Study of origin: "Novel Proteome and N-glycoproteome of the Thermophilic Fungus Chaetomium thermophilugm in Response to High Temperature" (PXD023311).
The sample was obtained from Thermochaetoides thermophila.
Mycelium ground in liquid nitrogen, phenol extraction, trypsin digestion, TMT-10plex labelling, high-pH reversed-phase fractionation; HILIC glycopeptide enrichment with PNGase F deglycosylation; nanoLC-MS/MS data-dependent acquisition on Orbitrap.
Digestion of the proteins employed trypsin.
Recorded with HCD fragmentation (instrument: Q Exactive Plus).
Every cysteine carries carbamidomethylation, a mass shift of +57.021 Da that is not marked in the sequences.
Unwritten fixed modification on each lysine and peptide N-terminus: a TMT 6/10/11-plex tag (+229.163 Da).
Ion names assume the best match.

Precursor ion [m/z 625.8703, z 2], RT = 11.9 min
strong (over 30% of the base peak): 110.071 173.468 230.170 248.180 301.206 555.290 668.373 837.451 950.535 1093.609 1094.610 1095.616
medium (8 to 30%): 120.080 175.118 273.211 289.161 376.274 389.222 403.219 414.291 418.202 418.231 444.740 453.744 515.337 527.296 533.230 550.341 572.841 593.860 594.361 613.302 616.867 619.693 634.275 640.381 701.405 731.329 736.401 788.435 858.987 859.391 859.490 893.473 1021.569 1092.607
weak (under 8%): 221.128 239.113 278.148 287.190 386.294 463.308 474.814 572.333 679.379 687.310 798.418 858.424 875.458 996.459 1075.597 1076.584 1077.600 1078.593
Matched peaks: 376.274 is y1, 463.308 is y2, 550.341 is y3, 679.379 is y4, 736.401 is y5, 837.451 is y6, 950.535 is y7, 301.206 is b1, 414.291 is b2, 515.337 is b3, 701.405 is b5, 788.435 is b6, 875.458 is b7, 273.211 is a1, 386.294 is a2, 616.867 is prec-H2O 2+, 230.170 is tag ion
Assignment: ALTGESSK (prob. 0.99)
Intensity explained: 28%; From protein: DUF3824 domain-containing protein (CTHT_0009960, G0S0G7); Location: 238-245; Species: Chaetomium thermophilum; Precursor neutral mass: 1249.726 Da; Residues the ladder does not order: none